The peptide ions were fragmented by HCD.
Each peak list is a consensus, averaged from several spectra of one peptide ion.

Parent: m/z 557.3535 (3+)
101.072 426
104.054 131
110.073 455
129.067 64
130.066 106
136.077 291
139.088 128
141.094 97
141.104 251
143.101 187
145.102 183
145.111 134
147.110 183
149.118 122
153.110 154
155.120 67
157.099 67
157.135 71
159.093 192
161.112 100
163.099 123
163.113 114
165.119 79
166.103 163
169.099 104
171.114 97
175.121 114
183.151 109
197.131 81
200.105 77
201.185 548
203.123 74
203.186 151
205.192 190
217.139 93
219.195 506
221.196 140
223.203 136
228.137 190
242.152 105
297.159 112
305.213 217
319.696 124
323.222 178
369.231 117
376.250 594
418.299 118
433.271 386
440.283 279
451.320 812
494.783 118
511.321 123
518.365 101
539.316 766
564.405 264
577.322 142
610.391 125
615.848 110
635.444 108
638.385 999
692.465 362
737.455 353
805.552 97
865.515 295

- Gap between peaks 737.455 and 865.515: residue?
  gap=128.060; residue=glutamine (Q); residue mass=128.059

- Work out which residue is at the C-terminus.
  Residue: lysine (K).

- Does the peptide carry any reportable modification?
  Yes. Present: an iTRAQ 8-plex tag on the N-terminus and an iTRAQ 8-plex tag on K10.

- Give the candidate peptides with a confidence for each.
  (+304.21)-AYVVQLGALK(+304.21), 0.99

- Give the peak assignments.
  m/z 101.07: Q immonium
m/z 136.08: Y immonium
m/z 242.15: internal LGA
m/z 305.21: intact tag
m/z 376.25: b1
m/z 440.28: internal VVQL
m/z 451.32: y1
m/z 511.32: a2
m/z 539.32: b2
m/z 564.41: y2
m/z 610.39: a3
m/z 635.44: y3
m/z 638.39: b3
m/z 692.47: y4
m/z 737.46: b4
m/z 805.55: y5
m/z 865.52: b5

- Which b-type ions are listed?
  b1, b2, b3, b4 and b5.

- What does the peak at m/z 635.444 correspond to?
  Ion: y3. m/z: 635.444. Corresponds to the last 3 residues (ALK), charge 1+.